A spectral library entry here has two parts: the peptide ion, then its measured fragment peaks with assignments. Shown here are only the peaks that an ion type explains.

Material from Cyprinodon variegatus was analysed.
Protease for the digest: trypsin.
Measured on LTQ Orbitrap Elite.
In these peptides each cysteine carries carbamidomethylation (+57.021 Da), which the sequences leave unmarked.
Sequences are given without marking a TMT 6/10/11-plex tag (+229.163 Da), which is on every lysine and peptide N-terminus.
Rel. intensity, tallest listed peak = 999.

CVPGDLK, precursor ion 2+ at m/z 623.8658
230.170 [746] [tag ion]
270.109 [127] [int PGD]
362.206 [409] [a1+]
376.276 [229] [y1+]
383.193 [33] [int PGDL]
390.201 [999] [b1+]
461.275 [280] [a2+]
489.270 [285] [b2+]
489.359 [329] [y2+]
586.322 [18] [b3+]
604.386 [53] [y3+]
643.342 [15] [b4+]
661.407 [93] [y4+]
758.371 [183] [b5+]
758.461 [680] [y5+]
857.529 [91] [y6+]
1246.722 [297] [precursor+]
Chance of being right: 99%